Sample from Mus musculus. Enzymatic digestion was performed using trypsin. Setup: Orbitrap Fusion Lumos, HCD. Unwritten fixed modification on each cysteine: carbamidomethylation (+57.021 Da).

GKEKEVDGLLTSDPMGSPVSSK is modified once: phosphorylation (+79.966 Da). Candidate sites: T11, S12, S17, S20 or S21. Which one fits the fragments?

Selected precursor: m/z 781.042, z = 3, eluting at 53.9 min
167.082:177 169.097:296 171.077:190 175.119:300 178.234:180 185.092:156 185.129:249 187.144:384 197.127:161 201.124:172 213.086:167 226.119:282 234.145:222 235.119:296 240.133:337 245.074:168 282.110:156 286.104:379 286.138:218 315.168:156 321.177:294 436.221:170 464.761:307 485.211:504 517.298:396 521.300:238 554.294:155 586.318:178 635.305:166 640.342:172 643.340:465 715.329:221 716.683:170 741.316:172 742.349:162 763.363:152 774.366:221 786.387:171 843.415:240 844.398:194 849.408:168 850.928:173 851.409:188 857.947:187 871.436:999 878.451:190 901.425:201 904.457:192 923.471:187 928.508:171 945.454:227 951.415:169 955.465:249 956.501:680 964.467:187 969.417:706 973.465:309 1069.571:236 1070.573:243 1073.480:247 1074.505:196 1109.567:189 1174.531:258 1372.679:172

Ion(s) y3 at 321.177 and y5 at 517.298: match for S17, no match for S20. S17 fits y2 at 234.145, y3 at 321.177 and y5 at 517.298; the alternative, S21, fails to. y9++ at 485.211, y9 at 969.417 and b13 at 1372.679 will fit S17 but will not fit S12. Localized to S17: GKEKEVDGLLTSDPMGS(ph)PVSSK.

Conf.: almost certain, 99%
Annotated peaks: b2-NH3 169.097 | int DP-CO 185.092 | int PV 197.127 | int DP 213.086 | y2 234.145 | int DGL 286.138 | b3 315.168 | y3 321.177 | y9-H3PO4++ 436.221 | y9++ 485.211 | y5 517.298 | b5-H2O 554.294 | y6-H3PO4 586.318 | y7-H3PO4 643.340 | y7 741.316 | b7 786.387 | b8 843.415 | y9-H3PO4 871.436 | a9 928.508 | y9-H2O 951.415 | b9 956.501 | y9 969.417 | b10 1069.571 | b10 isotope 1070.573 | y11-H3PO4 1073.480 | y12-H3PO4 1174.531 | b13 1372.679